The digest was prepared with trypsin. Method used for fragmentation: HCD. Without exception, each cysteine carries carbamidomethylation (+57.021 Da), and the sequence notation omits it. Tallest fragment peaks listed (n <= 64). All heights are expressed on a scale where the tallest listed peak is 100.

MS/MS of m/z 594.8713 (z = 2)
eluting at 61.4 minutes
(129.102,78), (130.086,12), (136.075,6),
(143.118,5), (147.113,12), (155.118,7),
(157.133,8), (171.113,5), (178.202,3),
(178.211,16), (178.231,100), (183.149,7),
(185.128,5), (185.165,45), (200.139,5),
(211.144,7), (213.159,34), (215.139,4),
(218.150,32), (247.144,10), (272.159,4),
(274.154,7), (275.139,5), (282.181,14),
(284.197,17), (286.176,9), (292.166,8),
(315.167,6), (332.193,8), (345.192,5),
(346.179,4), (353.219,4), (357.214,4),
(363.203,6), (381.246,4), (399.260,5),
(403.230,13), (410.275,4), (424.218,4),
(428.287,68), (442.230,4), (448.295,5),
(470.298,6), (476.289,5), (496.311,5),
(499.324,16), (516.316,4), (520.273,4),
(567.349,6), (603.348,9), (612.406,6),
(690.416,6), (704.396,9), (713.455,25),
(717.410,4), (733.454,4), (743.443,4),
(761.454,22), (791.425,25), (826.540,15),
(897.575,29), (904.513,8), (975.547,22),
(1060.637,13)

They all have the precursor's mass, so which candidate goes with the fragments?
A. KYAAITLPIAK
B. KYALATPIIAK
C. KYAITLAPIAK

C, namely KYAITLAPIAK.

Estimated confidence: 99%
Marked peaks: 129.102: y1-H2O+; 130.086: y1-NH3+; 136.075: immonium Y; 147.113: y1+; 200.139: y2-H2O+; 218.150: y2+; 274.154: b2-H2O+; 275.139: b2-NH3+; 282.181: int LAP; 286.176: int AIT; 292.166: b2+; 345.192: b3-H2O+; 346.179: b3-NH3+; 353.219: int APIA; 363.203: b3+; 399.260: int AITL; 410.275: y4-H2O+; 428.287: y4+; 476.289: b4+; 499.324: y5+; 612.406: y6+; 690.416: b6+; 713.455: y7+; 743.443: b7-H2O+; 761.454: b7+; 826.540: y8+; 897.575: y9+; 1060.637: y10+